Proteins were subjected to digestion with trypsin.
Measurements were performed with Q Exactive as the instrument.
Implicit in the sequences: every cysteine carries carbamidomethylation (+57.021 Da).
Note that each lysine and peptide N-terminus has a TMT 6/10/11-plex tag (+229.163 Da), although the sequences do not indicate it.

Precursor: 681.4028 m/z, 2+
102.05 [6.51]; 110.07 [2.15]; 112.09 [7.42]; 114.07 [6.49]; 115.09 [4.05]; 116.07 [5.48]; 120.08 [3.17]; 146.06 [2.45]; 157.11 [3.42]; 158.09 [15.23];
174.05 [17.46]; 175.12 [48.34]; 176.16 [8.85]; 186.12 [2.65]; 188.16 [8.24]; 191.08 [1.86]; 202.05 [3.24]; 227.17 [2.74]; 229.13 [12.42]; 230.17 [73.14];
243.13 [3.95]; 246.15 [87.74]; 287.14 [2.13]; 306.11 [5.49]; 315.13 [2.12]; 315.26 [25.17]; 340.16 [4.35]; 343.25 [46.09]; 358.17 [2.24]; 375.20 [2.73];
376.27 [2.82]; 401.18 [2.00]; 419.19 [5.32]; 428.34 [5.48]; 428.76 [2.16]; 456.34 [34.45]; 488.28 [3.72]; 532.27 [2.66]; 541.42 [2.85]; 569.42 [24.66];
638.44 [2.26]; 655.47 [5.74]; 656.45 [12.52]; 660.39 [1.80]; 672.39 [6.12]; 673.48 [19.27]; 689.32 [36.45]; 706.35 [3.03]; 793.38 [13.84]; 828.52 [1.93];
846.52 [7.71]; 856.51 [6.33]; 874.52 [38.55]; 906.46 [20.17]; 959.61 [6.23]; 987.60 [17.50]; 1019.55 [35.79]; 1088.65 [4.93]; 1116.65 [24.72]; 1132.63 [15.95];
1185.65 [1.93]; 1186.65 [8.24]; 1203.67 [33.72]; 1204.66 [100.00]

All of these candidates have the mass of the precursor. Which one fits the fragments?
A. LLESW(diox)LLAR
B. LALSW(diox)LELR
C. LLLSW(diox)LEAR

C

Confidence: high
Ions assigned: imm(E) = 102.05 | imm(R-NH3) = 112.09 | y1-H2O+ = 157.11 | y1-NH3+ = 158.09 | y1+ = 175.12 | LL internal = 227.17 | y2-NH3+ = 229.13 | tag ion = 230.17 | LE internal = 243.13 | y2+ = 246.15 | SW(diox) internal = 306.11 | a1+ = 315.26 | b1+ = 343.25 | y3-NH3+ = 358.17 | y3+ = 375.20 | LSW(diox)-H2O internal = 401.18 | LSW(diox) internal = 419.19 | a2+ = 428.34 | b2+ = 456.34 | y4+ = 488.28 | LLSW(diox) internal = 532.27 | a3+ = 541.42 | b3+ = 569.42 | b4-H2O+ = 638.44 | b4+ = 656.45 | p-H2O++ = 672.39 | y5-NH3+ = 689.32 | y5+ = 706.35 | y6+ = 793.38 | a5+ = 846.52 | b5-H2O+ = 856.51 | b5+ = 874.52 | y7+ = 906.46 | a6+ = 959.61 | b6+ = 987.60 | y8+ = 1019.55 | a7+ = 1088.65 | b7+ = 1116.65